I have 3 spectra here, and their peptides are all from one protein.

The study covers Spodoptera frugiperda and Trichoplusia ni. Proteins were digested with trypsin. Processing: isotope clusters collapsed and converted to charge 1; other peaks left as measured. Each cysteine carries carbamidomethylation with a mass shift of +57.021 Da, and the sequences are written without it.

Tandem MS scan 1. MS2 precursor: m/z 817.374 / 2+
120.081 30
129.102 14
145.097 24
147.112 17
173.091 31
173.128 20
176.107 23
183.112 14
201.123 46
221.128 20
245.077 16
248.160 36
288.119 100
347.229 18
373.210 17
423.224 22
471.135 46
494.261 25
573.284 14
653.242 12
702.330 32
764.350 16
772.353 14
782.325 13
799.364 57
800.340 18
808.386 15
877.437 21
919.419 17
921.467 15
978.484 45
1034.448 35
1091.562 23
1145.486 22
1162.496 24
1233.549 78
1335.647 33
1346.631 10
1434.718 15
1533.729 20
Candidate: TADIAQDFYN[Deamidated]AFEK
Match confidence: 98%
What each peak is: imm. F 120.08, y1-H2O 129.10, a2 145.10, y1 147.11, b2 173.09, b3 288.12, y3 423.22, y4 494.26, y6 772.35, y7 919.42, y8 1034.45, y9-NH3 1145.49, y9 1162.50, y10 1233.55, y11 1346.63

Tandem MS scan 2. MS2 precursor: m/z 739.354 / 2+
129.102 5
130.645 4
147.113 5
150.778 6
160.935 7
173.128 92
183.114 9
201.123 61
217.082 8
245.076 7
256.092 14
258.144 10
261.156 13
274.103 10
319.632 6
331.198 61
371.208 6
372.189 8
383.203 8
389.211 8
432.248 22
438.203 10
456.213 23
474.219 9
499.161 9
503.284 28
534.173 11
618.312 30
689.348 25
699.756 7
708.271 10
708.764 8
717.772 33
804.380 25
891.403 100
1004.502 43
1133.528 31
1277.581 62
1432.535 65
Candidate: SLGSEISDAN[Deamidated]ATPSK
Match confidence: 99%
What each peak is: y1-H2O 129.10, y1 147.11, a2 173.13, b2-H2O 183.11, b2 201.12, internal SE 217.08, internal GSE-H2O 256.09, b3 258.14, internal GSE 274.10, y3 331.20, y4 432.25, b5-H2O 456.21, b5 474.22, y5 503.28, y6 618.31, y7 689.35, y8 804.38, y9 891.40, y10 1004.50, y11 1133.53, y13 1277.58

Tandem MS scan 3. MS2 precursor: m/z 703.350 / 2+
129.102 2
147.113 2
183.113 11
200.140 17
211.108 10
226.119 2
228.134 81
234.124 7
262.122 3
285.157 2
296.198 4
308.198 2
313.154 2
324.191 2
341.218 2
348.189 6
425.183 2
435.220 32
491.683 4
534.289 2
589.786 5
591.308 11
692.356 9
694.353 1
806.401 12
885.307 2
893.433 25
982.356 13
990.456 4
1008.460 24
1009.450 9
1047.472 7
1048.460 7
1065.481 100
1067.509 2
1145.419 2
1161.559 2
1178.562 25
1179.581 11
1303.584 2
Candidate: LNIGN[Deamidated]SNTGVSSNK
Match confidence: 99%
What each peak is: y1-H2O 129.10, y1 147.11, a2 200.14, b2-NH3 211.11, b2 228.13, internal NIG 285.16, b3-NH3 324.19, b3 341.22, y3 348.19, y4 435.22, y5 534.29, y12++ 589.79, y6 591.31, y7 692.36, y8 806.40, y9 893.43, y10-H2O 990.46, y10 1008.46, y11-H2O 1047.47, y11-NH3 1048.46, y11 1065.48, y12 1178.56

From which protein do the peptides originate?
E3 SUMO-protein ligase RanBP2-like (LOC113492734, A0A7E5VD10, Trichoplusia ni).